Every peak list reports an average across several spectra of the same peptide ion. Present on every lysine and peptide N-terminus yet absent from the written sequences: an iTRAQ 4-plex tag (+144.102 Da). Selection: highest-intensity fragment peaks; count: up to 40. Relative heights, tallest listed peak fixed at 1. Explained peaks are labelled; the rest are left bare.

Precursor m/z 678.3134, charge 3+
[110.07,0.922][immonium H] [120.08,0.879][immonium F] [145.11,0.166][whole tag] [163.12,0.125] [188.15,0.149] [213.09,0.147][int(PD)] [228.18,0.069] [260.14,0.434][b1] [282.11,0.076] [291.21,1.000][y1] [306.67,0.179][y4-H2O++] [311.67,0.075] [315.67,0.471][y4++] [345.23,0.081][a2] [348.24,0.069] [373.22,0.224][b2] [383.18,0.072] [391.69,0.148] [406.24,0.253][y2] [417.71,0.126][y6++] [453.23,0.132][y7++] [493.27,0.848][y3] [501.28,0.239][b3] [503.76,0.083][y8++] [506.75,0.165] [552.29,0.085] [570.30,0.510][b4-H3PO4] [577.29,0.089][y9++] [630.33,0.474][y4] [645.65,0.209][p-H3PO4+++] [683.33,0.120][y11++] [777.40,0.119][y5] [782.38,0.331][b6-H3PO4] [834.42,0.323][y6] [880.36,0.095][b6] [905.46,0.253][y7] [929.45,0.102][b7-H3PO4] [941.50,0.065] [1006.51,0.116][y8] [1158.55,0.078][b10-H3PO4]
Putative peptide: DLQS(+79.97)PDFTAGFHSDK (99%)
Modifications: phosphorylation on S4 | Formula: C81[13C]6H130N21[15N]2O31P | Source protein: Inhibitor of Bruton tyrosine kinase (Ibtk, Q6ZPR6) | Protein's organism: Mus musculus | Order not shown by the fragments: P5-D6

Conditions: Species of origin: Mus musculus. Which fragmentation method? HCD.